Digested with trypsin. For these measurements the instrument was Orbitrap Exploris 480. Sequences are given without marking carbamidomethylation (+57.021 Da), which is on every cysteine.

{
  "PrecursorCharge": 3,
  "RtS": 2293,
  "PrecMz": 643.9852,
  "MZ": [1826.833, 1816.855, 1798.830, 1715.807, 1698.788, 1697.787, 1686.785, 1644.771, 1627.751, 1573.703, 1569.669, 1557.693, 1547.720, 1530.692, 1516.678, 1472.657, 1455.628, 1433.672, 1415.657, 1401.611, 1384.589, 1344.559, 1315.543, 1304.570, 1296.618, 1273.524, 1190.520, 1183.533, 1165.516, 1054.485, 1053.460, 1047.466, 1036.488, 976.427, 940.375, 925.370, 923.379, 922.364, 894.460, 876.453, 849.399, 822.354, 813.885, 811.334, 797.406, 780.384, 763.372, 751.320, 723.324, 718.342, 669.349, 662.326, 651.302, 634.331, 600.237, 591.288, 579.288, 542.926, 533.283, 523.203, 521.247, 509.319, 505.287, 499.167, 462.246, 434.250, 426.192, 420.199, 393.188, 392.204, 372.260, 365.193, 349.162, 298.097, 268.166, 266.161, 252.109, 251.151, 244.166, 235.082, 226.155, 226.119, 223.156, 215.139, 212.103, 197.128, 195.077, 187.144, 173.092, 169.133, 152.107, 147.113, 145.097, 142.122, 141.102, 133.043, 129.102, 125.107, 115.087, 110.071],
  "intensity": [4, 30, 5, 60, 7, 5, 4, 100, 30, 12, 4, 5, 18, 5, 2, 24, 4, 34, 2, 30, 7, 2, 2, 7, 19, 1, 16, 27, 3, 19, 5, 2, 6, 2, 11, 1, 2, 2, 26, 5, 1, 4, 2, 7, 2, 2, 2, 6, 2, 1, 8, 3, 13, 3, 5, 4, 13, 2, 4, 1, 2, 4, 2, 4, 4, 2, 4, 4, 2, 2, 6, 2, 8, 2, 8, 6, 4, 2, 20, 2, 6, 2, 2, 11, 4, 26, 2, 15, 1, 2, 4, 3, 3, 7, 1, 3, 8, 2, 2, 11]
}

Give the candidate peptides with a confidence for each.
LTAPNHIECPQCHKPK
Reliability: very high

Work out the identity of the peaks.
110.071: immonium H; 129.102: y1-H2O; 133.043: immonium C(cam); 145.097: TA-CO internal; 147.113: y1; 173.092: TA internal; 187.144: a2; 197.128: b2-H2O; 212.103: PN internal; 215.139: b2; 223.156: HI-CO internal; 226.119: PQ internal; 226.155: y2-H2O; 244.166: y2; 251.151: HI internal; 252.109: NH internal; 266.161: HK internal; 268.166: b3-H2O; 298.097: CH internal; 349.162: PNH internal; 365.193: NHI internal; 372.260: y3; 420.199: APNH internal; 426.192: CHK internal; 462.246: PNHI internal; 509.319: y4; 591.288: PNHIE internal; 634.331: b6; 651.302: PQCHK internal; 669.349: y5; 751.320: PNHIEC internal; 780.384: y6-NH3; 797.406: y6; 813.885: y13-H2O++; 849.399: y14-H2O++; 876.453: b8; 894.460: y7; 1036.488: b9; 1054.485: y8; 1165.516: y9-H2O; 1183.533: y9; 1296.618: y10; 1415.657: y11-H2O; 1433.672: y11; 1530.692: y12-NH3; 1547.720: y12; 1627.751: y13-NH3; 1644.771: y13; 1686.785: b14; 1697.787: y14-H2O; 1698.788: y14-NH3; 1715.807: y14; 1798.830: y15-H2O; 1816.855: y15

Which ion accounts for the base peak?
mz=1644.771; ion=y13; description=the last 13 residues (PNHIECPQCHKPK), charge 1+